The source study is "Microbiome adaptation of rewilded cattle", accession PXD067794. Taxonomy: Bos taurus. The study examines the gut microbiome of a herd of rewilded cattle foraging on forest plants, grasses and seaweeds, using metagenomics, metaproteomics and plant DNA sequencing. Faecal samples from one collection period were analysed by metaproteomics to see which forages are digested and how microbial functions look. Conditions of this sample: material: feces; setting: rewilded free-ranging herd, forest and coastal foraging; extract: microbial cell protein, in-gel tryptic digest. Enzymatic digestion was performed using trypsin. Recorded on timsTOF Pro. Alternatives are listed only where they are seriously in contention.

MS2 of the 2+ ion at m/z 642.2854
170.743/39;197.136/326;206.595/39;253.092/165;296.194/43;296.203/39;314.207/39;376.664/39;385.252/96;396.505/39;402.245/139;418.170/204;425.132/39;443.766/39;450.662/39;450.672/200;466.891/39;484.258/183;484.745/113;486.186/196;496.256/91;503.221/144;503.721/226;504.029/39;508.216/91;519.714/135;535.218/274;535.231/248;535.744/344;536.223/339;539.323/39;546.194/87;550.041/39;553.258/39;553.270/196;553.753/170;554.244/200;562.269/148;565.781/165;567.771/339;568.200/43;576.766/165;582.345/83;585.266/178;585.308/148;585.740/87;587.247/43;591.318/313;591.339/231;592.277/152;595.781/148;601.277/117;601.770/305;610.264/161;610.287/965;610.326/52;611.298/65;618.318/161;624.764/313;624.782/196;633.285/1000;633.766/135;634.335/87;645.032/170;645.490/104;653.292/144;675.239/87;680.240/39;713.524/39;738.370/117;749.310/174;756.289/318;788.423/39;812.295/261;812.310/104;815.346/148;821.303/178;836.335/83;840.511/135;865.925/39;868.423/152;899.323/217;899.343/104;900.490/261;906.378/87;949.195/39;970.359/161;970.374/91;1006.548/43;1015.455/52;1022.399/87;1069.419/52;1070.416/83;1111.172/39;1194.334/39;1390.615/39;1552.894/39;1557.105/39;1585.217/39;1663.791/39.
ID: LTVASHEEM(ox)HN (99%)
PTMs: oxidation on M9 | Elemental formula: C52H82N16O20S | Calculated mass: 1282.5612 Da | Error: -3.9 ppm | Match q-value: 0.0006 | From protein: Protein S100-A9 (S100A9, P28783) | Taxon: Bos taurus | Measured neutral mass: 1282.556 Da | Order not fixed by the main ion series: E8-N11
Labelled peaks: y2-NH3 = 253.092, b3-H2O = 296.194, b3 = 314.207, b4 = 385.252, y9-CH4SO++ = 503.221, y9++ = 535.218, y4 = 546.194, y10++ = 585.740, b6-H2O = 591.318, p-CH4SO++ = 610.287, p-H2O++ = 633.285, p-NH3++ = 633.766, y5 = 675.239, b7 = 738.370, y6 = 812.295, y7 = 899.323, y8 = 970.374, y9 = 1069.419